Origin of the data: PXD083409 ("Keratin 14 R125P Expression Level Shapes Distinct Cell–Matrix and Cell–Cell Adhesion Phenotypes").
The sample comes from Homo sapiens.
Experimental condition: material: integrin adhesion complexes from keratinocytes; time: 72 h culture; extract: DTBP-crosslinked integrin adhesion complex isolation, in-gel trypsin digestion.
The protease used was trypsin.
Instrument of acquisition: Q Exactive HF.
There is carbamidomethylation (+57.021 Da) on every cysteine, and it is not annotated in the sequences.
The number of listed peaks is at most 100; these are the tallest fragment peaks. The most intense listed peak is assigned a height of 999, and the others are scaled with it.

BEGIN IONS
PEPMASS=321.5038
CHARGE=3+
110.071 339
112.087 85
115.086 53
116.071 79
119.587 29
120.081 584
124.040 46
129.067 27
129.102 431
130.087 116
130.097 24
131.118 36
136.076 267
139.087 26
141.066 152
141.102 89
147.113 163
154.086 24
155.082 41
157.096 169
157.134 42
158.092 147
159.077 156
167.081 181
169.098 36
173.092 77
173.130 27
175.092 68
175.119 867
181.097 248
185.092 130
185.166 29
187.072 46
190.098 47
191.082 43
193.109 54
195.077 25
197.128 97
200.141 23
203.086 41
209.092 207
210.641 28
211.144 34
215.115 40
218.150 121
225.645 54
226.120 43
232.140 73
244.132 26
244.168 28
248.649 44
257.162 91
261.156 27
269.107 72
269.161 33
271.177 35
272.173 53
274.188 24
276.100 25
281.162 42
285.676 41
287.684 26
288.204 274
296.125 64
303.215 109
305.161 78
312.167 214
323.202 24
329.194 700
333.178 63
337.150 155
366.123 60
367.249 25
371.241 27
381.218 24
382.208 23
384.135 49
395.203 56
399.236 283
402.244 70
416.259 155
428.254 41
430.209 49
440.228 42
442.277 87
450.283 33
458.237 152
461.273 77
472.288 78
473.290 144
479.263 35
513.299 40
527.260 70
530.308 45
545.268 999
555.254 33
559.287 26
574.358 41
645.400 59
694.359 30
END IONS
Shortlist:
#1 GEMALKDAK, probability 0.90
Molecular formula: C40H71N11O14S
Calculated mass: 961.4903 Da
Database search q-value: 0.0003
Precursor neutral mass: 961.490 Da
Residues the ladder does not order: G1-E2
Peak assignments: y1-H2O at 129.102 | y1-NH3 at 130.087 | y1 at 147.113 | a2 at 159.077 | b2 at 187.072 | y2-H2O at 200.141 | y2 at 218.150 | y5^2 at 287.684 | y6^2 at 323.202 | y3 at 333.178 | y4 at 461.273 | y5 at 574.358 | y6 at 645.400